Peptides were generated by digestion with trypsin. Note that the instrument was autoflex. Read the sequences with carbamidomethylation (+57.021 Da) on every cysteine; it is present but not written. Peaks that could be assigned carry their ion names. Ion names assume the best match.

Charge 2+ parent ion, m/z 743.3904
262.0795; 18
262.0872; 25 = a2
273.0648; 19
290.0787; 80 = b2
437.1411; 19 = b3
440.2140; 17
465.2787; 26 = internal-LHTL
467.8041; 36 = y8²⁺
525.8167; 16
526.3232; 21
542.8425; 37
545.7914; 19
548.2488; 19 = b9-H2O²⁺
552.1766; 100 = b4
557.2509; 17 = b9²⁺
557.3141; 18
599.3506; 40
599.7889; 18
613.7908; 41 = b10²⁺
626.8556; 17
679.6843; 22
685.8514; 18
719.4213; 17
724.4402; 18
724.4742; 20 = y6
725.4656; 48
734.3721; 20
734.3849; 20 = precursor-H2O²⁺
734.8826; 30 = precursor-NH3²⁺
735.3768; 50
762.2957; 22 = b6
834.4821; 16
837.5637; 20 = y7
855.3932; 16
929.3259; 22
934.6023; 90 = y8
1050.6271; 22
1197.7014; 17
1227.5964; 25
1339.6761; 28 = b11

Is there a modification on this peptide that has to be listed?
Nope.

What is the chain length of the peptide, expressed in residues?
It contains 12 residues.

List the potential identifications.
#1 CEFDPLHTLLLK [very strong, 99%]

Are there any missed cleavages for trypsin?
No, none.